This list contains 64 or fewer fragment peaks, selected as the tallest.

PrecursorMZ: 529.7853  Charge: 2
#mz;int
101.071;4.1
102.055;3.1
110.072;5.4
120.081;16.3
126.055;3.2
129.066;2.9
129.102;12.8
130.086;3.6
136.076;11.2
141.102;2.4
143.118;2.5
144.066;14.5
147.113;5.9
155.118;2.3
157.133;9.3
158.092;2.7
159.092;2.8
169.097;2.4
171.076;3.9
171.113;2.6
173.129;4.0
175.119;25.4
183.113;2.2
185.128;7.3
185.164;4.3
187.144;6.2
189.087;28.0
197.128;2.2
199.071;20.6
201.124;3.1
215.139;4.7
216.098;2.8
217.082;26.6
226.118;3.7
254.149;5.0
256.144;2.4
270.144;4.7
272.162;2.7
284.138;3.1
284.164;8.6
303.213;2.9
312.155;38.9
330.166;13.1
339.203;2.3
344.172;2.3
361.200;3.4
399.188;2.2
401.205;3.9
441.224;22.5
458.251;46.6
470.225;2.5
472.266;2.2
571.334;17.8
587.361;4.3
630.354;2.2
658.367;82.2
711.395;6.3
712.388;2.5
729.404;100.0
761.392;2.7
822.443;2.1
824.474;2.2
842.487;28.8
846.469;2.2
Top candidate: DTLASLPWR
ID confidence: confident
Modified residues: none
Molecular formula: C48H75N13O14
Calculated mass: 1057.5556 Da
Precursor mass error: +0.4 ppm
Explained intensity: 78%
Bond coverage: 8 of 8
Protein: Schlafen-like protein 1 (SLFNL1, Q499Z3)
Location: 103-111
Order taken from the database: none
What each peak is: internal LA-28 157.133, y1-17 158.092, imm. W 159.092, internal SL-28 173.129, y1 175.119, internal SL-18 183.113, internal LA 185.128, internal TL-28 187.144, a2 189.087, internal TL-18 197.128, b2-18 199.071, internal SL 201.124, internal TL 215.139, b2 217.082, internal LAS-18 254.149, internal PW-28 256.144, internal LAS 272.162, internal PW 284.138, b3-18 312.155, b3 330.166, y2-17 344.172, y2 361.200, b4 401.205, y3-17 441.224, y3 458.251, b5-18 470.225, y8^2+ 472.266, y4 571.334, y5 658.367, y6-18 711.395, y6 729.404, y7-18 824.474, y7 842.487

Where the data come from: Organism: Homo sapiens. Digestion protease: trypsin. Dissociation method: HCD.